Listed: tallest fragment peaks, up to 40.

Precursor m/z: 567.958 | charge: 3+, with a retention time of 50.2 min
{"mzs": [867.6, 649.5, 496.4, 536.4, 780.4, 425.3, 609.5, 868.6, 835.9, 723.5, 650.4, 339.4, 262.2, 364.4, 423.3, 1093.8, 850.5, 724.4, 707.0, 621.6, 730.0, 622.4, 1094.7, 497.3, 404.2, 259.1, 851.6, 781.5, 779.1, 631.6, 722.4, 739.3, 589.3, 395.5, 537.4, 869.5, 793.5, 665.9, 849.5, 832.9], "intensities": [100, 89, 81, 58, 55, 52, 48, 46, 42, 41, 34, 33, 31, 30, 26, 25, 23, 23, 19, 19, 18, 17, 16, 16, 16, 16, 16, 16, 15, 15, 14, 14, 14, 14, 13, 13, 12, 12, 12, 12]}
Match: LLHGDLWSGNIAYDK
Estimated confidence: 99%
Not ruled out: none in contention
Matched intensity: 71%
Cleavages seen: 10 of 14
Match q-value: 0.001
Cleavage: one end was not made by the enzyme
Annotation: 262.2 y2, 364.4 b3, 425.3 y3, 496.4 y4, 497.3 y4 isotope, 536.4 b5, 537.4 b5 isotope, 609.5 y5, 649.5 b6, 650.4 b6 isotope, 723.5 y6, 724.4 y6 isotope, 780.4 y7, 781.5 y7 isotope, 849.5 y8-18, 850.5 y8-17, 851.6 y8-17 isotope, 867.6 y8, 868.6 y8 isotope, 1093.8 b10, 1094.7 b10 isotope

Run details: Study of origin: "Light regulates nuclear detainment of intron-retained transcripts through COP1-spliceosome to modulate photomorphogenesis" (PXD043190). organism=Arabidopsis thaliana. The enzyme used for digestion was trypsin. Tandem mass spectra were obtained on Orbitrap Fusion by means of HCD fragmentation. Fragments were measured at unit resolution, so match them within 0.5 m/z.